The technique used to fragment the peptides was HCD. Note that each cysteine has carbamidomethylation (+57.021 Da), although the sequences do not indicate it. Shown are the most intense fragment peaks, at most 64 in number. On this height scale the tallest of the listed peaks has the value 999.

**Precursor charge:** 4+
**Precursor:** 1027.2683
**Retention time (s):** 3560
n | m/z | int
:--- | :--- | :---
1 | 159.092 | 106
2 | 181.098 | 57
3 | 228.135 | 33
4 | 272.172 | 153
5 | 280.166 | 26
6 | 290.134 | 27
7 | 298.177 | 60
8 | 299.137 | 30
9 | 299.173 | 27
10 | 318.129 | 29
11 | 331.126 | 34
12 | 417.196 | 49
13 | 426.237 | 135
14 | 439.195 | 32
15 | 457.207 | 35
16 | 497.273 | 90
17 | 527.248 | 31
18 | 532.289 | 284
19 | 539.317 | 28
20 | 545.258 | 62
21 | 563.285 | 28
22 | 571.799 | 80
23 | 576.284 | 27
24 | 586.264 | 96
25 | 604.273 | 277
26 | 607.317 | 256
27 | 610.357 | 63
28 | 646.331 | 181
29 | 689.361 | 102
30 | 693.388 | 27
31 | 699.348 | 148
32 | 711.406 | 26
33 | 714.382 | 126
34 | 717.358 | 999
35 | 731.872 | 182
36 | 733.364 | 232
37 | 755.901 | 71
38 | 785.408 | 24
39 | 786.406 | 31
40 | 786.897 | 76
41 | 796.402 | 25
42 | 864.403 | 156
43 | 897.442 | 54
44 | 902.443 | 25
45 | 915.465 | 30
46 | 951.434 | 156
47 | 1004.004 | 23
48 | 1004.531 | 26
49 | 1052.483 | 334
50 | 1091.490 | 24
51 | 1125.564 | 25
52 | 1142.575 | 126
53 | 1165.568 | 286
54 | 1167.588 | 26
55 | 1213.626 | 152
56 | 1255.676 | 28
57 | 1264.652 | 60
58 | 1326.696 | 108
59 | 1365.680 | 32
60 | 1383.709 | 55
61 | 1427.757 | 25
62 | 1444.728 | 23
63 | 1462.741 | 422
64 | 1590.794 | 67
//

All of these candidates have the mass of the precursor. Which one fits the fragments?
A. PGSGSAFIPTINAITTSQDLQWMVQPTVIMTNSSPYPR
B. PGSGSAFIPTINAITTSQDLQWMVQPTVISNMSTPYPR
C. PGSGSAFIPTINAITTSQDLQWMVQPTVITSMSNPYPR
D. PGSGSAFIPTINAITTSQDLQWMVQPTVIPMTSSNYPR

Answer: C (PGSGSAFIPTINAITTSQDLQWMVQPTVITSMSNPYPR).

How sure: secure
Assignments:
- W immonium, 159.09
- int(IN), 228.14
- y(2), 272.17
- int(PTV-18), 280.17
- int(TTS), 290.13
- int(PTV), 298.18
- b(4), 299.14
- int(INA), 299.17
- int(WM), 318.13
- int(SQD), 331.13
- int(WMV), 417.20
- int(PTIN), 426.24
- b(6)-18, 439.20
- b(6), 457.21
- int(PTINA), 497.27
- y(4), 532.29
- int(QWMV), 545.26
- b(7)-18, 586.26
- b(7), 604.27
- int(PTINAI), 610.36
- y(5), 646.33
- a(8), 689.36
- b(8)-18, 699.35
- b(8), 717.36
- y(13)(2+), 731.87
- y(6), 733.36
- y(14)-18(2+), 786.90
- b(9)-18, 796.40
- y(7), 864.40
- b(10)-18, 897.44
- y(16)-17(2+), 902.44
- b(10), 915.47
- y(8), 951.43
- y(17)(2+), 1004.00
- y(9), 1052.48
- b(12)-17, 1125.56
- b(12), 1142.58
- y(10), 1165.57
- b(13), 1213.63
- b(14), 1326.70
- y(12), 1365.68
- b(15), 1427.76
- y(13)-18, 1444.73
- y(13), 1462.74
- y(14), 1590.79